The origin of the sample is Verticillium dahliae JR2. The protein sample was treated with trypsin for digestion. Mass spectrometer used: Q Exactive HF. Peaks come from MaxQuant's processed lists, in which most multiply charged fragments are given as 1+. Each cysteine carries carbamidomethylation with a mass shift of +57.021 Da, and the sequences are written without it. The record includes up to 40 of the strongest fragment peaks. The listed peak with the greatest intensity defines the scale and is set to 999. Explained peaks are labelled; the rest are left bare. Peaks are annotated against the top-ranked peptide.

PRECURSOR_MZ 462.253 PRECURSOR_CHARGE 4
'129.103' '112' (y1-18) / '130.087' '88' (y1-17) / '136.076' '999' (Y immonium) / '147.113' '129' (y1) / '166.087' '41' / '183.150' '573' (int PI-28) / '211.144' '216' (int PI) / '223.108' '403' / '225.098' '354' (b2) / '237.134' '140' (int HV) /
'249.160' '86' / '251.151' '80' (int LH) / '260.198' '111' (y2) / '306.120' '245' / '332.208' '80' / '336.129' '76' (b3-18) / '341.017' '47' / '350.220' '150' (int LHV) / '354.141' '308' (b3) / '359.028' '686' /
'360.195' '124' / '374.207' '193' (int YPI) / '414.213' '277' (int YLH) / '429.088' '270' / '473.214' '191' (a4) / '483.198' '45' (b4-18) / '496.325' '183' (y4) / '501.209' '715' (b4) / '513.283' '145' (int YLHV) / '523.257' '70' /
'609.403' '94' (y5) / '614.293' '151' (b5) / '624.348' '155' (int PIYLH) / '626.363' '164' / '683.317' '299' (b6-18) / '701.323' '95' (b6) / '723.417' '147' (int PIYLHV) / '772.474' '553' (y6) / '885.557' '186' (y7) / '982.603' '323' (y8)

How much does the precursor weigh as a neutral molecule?
With 1.00728 as the proton mass, (m/z − 1.00728) × 4 = 1844.983 Da.

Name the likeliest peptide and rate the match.
HSEFISYPIYLHVLK
P(correct): 99%

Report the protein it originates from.
Histidine kinase/HSP90-like ATPase domain-containing protein (BJF96_g10073, A0AA44W839), residues 196 to 210; number of other genes with the same peptide: 1.

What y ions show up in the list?
y1, y2, y4, y5, y6, y7 and y8.